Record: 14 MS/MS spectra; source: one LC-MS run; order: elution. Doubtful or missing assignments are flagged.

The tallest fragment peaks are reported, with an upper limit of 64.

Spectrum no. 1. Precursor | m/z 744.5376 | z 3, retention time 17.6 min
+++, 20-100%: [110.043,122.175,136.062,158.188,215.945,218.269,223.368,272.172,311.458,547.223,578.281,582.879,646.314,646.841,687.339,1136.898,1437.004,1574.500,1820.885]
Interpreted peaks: none made
Shortlist: no peptide assigned

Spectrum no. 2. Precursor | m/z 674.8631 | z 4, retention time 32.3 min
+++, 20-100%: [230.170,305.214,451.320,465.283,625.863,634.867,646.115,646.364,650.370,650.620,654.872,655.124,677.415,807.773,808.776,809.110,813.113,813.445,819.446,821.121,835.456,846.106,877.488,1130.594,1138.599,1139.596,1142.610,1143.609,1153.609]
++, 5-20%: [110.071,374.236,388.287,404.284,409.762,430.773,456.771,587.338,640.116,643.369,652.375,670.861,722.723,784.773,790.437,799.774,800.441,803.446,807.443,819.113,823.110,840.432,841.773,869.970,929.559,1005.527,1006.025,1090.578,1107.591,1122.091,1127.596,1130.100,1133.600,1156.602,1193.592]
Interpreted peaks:
451.32: y1 +K[TMTpro]
677.42: y3 +PE
835.46: y9^2+
404.28: b1 +[TMTpro]-V
430.77: b5^2+
869.97: y10-H3PO4^2+
929.56: b6-H3PO4
465.28: b6-H3PO4^2+
650.37: p-H3PO4^4+
305.21: cleaved tag
650.62: p-H3PO4^4+ 13C
Shortlist:
  [TMTpro]-VSGRRS[Phospho]PESC[Carbamidomethyl]SK[TMTpro]PEK[TMTpro] | fairly confident
Order not shown by the fragments: S2-R5, P7-K12, P13-E14

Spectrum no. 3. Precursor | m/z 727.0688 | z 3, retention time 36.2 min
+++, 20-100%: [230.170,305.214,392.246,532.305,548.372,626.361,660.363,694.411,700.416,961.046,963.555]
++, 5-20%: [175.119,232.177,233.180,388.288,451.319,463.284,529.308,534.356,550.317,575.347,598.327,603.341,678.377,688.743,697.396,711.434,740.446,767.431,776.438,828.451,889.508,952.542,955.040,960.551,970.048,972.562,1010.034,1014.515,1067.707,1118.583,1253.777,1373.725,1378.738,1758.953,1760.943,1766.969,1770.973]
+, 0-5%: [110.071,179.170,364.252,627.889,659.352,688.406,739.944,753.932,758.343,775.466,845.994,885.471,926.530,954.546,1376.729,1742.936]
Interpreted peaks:
451.32: y1 +K[TMTpro]
548.37: y2 +P
1067.71: y4 +SK[TMTpro]
534.36: y4^2+
1253.78: y6 +GE
711.43: y8^2+ +PA
739.94: y9^2+ +G
775.47: y10^2+ +A
392.25: b1 +[TMTpro]-S
463.28: b2 +A
758.34: b5 +S[Phospho]AG
532.31: b3-H3PO4
603.34: b4-H3PO4
660.36: b5-H3PO4
828.45: b7-H3PO4
885.47: b8-H3PO4
1014.52: b9-H3PO4
767.43: b11-H3PO4^2+
364.25: a1
694.41: p-H3PO4^3+
305.21: cleaved tag
740.45: y9^2+ 13C
Shortlist:
  [TMTpro]-SAS[Phospho]AGPAGESK[TMTpro]PK[TMTpro] | confident
Order not shown by the fragments: P6-A7, G8-E9, S10-K11

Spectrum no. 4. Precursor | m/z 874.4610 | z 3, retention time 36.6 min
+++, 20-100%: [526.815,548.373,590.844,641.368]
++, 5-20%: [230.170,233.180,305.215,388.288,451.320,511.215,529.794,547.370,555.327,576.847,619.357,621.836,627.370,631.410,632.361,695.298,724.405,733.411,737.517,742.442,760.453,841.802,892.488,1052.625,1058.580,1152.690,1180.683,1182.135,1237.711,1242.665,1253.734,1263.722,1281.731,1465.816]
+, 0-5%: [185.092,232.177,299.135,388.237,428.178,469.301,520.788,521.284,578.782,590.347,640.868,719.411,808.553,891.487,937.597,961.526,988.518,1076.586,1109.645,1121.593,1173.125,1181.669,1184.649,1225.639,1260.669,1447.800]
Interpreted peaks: none made
Shortlist: no peptide assigned

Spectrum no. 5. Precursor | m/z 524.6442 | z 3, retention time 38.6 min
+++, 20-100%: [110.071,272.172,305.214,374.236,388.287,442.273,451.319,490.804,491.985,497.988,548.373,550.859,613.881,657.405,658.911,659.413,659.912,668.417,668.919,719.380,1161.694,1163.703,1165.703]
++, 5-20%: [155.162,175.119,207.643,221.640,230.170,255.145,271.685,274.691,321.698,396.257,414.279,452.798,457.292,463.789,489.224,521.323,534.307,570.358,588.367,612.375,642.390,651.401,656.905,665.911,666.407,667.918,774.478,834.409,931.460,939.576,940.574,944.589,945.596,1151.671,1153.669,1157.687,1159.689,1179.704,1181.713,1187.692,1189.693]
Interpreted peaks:
175.12: y1 +R
272.17: y2 +P
452.80: y5^2+ +K[TMTpro]TV
550.86: y7^2+ +PV
255.15: y2-NH3
570.36: b3-H3PO4
491.99: p-H3PO4^3+
305.21: cleaved tag
Shortlist:
  [TMTpro]-S[Phospho]PVK[TMTpro]TVPR | fairly confident
Order not shown by the fragments: P2-V3, K4-V6

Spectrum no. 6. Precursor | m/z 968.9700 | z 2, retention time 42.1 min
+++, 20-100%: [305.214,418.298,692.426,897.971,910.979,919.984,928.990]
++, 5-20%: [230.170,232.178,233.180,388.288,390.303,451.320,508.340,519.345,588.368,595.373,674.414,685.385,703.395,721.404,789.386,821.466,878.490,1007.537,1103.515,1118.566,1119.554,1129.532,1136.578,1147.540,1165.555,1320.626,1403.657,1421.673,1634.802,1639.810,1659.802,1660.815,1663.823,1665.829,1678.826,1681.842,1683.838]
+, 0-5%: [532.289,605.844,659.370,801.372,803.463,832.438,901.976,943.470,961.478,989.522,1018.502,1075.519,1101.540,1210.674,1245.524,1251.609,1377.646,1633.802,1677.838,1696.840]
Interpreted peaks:
451.32: y1 +K[TMTpro]
508.34: y2 +G
595.37: y3 +S
692.43: y4 +P
821.47: y5 +E
878.49: y6 +G
1007.54: y7 +E
1136.58: y8 +E
1251.61: y9 +D
418.30: b1 +[TMTpro]-L
519.35: b2 +T
801.37: b4 +S[Phospho]D
1245.52: b8
674.41: y4-H2O
803.46: y5-H2O
989.52: y7-H2O
1118.57: y8-H2O
1119.55: y8-NH3
1320.63: y10-H3PO4
1421.67: y11-H3PO4
588.37: b3-H3PO4
703.40: b4-H3PO4
832.44: b5-H3PO4
961.48: b6-H3PO4
1018.50: b7-H3PO4
1147.54: b8-H3PO4
390.30: a1
919.98: p-H3PO4^2+
305.21: cleaved tag
Shortlist:
  [TMTpro]-LTS[Phospho]DEEGEPSGK[TMTpro] | confident
Order not shown by the fragments: none

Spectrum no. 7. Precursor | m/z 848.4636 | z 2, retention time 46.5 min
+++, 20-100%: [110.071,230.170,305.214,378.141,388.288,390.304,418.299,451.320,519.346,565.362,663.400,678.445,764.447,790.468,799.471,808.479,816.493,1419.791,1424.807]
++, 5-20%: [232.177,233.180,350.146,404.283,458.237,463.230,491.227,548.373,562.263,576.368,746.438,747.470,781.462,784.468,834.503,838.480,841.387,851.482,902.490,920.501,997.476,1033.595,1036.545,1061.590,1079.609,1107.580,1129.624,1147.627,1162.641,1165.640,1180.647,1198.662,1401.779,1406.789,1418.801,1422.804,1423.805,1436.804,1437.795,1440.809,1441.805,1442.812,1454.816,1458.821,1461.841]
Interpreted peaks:
451.32: y1 +K[TMTpro]
565.36: y2 +N
678.45: y3 +L
418.30: b1 +[TMTpro]-L
519.35: b2 +T
576.37: b3 +G
663.40: b4 +S
764.45: b5 +T
851.48: b6 +S
747.47: y4-H3PO4
834.50: y5-H3PO4
1079.61: y8-H3PO4
1180.65: y9-H3PO4
746.44: b5-H2O
920.50: b7-H3PO4
1147.63: b9-H3PO4
390.30: a1
548.37: a3
799.47: p-H3PO4^2+
305.21: cleaved tag
Shortlist:
  [TMTpro]-LTGSTSS[Phospho]LNK[TMTpro] | confident
Order not shown by the fragments: none

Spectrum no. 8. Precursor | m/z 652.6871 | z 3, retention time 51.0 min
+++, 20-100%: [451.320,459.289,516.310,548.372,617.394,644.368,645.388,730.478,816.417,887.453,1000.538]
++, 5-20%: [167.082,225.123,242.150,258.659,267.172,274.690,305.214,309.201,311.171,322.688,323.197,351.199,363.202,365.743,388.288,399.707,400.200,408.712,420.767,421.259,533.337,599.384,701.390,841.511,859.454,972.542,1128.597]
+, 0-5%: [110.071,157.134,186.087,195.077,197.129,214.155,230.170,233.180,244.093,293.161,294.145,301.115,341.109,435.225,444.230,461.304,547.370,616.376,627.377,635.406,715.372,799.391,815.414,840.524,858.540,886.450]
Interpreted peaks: none made
Shortlist: no confident match

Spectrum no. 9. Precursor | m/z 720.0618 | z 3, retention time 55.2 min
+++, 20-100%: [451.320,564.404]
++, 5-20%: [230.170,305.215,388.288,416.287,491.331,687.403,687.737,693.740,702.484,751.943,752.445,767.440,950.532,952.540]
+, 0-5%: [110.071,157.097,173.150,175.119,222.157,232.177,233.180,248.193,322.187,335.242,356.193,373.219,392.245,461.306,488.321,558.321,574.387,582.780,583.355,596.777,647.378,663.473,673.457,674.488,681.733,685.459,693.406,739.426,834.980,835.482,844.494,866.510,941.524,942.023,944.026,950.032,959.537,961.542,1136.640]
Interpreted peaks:
175.12: y1 +R
373.22: y3 +PT
583.36: y5 +PL
767.44: y7 +PS
866.51: y8 +V
1136.64: y11 +GNV
751.94: y14^2+ +PLR
392.25: b1 +[TMTpro]-S
356.19: y3-NH3
834.98: y16-H3PO4^2+
558.32: b3-H3PO4
647.38: b10-H3PO4^2+
739.43: b12-H3PO4^2+
844.49: b14-H3PO4^2+
461.31: a2
687.40: p-H3PO4^3+
305.22: cleaved tag
687.74: p-H3PO4^3+ 13C
752.45: y14^2+ 13C
Shortlist:
  [TMTpro]-SPS[Phospho]PLRGNVVPSPLPTR | confident
Order not shown by the fragments: P2-S3, P4-R6, G7-V9, P11-S12, P13-L14, P15-T16

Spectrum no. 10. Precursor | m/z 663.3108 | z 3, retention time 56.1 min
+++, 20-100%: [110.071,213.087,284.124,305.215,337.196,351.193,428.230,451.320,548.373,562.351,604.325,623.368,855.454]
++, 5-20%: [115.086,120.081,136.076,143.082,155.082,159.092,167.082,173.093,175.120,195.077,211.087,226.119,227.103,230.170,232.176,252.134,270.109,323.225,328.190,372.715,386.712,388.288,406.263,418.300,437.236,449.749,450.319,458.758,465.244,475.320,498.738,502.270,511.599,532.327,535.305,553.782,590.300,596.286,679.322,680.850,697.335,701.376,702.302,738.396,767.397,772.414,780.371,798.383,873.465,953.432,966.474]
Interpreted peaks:
451.32: y1 +K[TMTpro]
623.37: y3 +GD
738.40: y4 +D
465.24: b1 +[TMTpro]-C[Carbamidomethyl]
596.29: b2 +M
697.34: b3 +T
798.38: b4 +T
679.32: b3-H2O
780.37: b4-H2O
966.47: b6-H3PO4
159.09: Imm-W
305.22: cleaved tag
Shortlist:
  [TMTpro]-C[Carbamidomethyl]MTTVS[Phospho]WDGDK[TMTpro] | fairly confident
Order not shown by the fragments: V5-W7, G9-D10

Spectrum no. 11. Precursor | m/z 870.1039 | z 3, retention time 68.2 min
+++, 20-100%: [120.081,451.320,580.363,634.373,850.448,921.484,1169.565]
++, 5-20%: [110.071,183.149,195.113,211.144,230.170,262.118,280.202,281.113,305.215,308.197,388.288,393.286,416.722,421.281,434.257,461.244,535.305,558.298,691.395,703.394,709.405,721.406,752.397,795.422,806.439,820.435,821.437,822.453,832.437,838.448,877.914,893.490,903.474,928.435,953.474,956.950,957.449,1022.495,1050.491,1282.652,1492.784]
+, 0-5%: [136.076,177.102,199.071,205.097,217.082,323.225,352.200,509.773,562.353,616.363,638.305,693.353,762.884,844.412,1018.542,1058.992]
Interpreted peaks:
451.32: y1 +K[TMTpro]
580.36: y2 +E
709.41: y3 +E
838.45: y4 +E
953.47: y5 +D
844.41: y11^2+
434.26: b1 +[TMTpro]-E
535.31: b2 +T
634.37: b3 +V
721.41: b4 +S
850.45: b5 +E
921.48: b6 +A
1018.54: b7 +P
562.35: y2-H2O
691.40: y3-H2O
820.44: y4-H2O
1022.50: y6-H3PO4
1169.57: y7-H3PO4
1282.65: y8-H3PO4
1492.78: y10-H3PO4
795.42: y11-H3PO4^2+
616.36: b3-H2O
703.39: b4-H2O
832.44: b5-H2O
903.47: b6-H2O
822.45: a5
893.49: a6
183.15: internal PL-CO
195.11: internal PP
199.07: internal SE-H2O
211.14: internal PL
217.08: internal SE
308.20: internal PPL
421.28: internal PPLL
120.08: Imm-F
305.22: cleaved tag
Shortlist:
  [TMTpro]-ETVSEAPPLLFS[Phospho]DEEEK[TMTpro] | confident
Order not shown by the fragments: P8-S12

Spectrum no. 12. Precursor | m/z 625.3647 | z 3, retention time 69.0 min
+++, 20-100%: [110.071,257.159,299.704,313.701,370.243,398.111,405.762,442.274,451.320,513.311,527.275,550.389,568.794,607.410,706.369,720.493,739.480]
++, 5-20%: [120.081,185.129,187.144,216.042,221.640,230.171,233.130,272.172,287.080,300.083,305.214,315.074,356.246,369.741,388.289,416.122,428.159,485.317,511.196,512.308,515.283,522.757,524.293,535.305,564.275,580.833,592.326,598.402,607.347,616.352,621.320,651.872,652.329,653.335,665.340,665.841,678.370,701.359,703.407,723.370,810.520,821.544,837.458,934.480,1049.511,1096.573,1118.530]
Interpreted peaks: none made
Shortlist: no peptide assigned

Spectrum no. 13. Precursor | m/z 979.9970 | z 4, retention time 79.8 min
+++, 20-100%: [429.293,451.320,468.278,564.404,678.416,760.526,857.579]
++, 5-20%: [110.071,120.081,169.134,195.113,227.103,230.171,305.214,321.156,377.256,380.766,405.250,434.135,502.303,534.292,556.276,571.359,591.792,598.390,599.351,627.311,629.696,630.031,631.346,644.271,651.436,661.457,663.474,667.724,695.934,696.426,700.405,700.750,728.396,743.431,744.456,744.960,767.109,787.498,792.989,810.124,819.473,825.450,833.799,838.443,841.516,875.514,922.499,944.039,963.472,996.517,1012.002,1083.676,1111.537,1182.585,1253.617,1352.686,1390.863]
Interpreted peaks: none made
Shortlist: no peptide assigned

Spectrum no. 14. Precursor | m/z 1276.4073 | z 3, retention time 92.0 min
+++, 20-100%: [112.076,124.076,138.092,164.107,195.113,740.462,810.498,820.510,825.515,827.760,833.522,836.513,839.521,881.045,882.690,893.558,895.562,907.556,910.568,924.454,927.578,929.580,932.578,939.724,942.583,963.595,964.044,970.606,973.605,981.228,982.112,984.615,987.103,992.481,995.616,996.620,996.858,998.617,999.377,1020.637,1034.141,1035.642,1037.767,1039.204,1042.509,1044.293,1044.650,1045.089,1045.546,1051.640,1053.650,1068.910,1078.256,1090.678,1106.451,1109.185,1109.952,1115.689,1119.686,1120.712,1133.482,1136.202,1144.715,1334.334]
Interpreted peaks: none made
Shortlist: no peptide assigned

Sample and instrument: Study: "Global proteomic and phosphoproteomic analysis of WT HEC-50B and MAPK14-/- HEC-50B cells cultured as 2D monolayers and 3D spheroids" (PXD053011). The sample under study is from Homo sapiens. The study asks how 3D spheroid culture, which mimics malignant peritoneal effusion, changes the proteome and phosphoproteome of high grade endometrial carcinoma cells, and whether the kinase MAPK14 (p38a) is needed for these changes. Wild type and MAPK14 knockout HEC-50B cells were grown as 2D monolayers or 3D spheroids for 12 days in biological triplicate, then TMTpro 16plex labelled and pooled. These runs are the phosphopeptide-enriched fractions of the pooled plex. CSK lysis, reduction/alkylation, LysC/trypsin digestion, TMTpro 16plex labelling, pooling, high pH reversed-phase fractionation, Fe-NTA phosphopeptide enrichment; nanoLC on Aurora C18, 100 min gradient, Orbitrap Exploris 480 turboTMTpro, HCD. Peptides were generated by digestion with trypsin. Instrument: Orbitrap Exploris 480 (fragmentation by HCD).